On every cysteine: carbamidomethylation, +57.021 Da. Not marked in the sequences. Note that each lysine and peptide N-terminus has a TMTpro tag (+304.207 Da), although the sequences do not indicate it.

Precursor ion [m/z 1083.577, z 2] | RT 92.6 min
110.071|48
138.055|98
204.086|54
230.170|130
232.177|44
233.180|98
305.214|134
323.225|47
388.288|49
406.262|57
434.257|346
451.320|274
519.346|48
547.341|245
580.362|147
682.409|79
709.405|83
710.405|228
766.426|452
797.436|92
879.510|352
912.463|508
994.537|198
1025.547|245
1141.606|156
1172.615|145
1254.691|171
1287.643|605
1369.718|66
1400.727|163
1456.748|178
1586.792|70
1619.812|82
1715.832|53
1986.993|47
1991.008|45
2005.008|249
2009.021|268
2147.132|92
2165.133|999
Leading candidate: ELYSDLFDIGEEK
Posterior probability: 99%
Not ruled out: none found
Mods: only the fixed ones | Elemental formula: C86[13C]14H154N16[15N]4O32 | Calculated monoisotopic mass: 2165.1389 Da | Protein match: cAMP and cAMP-inhibited cGMP 3',5'-cyclic phosphodiesterase 10A (Pde10a, Q9QYJ6) | Protein positions: 308-320 | Species: Rattus norvegicus | Measured neutral mass: 2165.139 Da
Annotation: 1287.643 b8+ | 912.463 b5+ | 766.426 y4+ | 879.510 y5+ | 434.257 b1+ | 451.320 y1+ | 547.341 b2+ | 1025.547 b6+ | 710.405 b3+ | 994.537 y6+ | 1456.748 y10+ | 1254.691 y8+ | 1400.727 b9+ | 1141.606 y7+ | 580.362 y2+ | 1172.615 b7+ | 305.214 intact tag | 797.436 b4+ | 709.405 y3+ | 1619.812 y11+ | 682.409 a3+ | 1586.792 b11+ | 1369.718 y9+ | 406.262 a1+ | 1715.832 b12+ | 519.346 a2+

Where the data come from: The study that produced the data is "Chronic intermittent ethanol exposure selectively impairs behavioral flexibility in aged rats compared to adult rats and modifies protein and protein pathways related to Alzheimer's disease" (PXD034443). Taxon: Rattus norvegicus. Experimental condition: material: hippocampus; time: aged (70 weeks old at start); tmt mix: ethanol gavage and water gavage rats; fraction: 20. The protease used was trypsin. Tandem mass spectra were obtained on Q Exactive HF.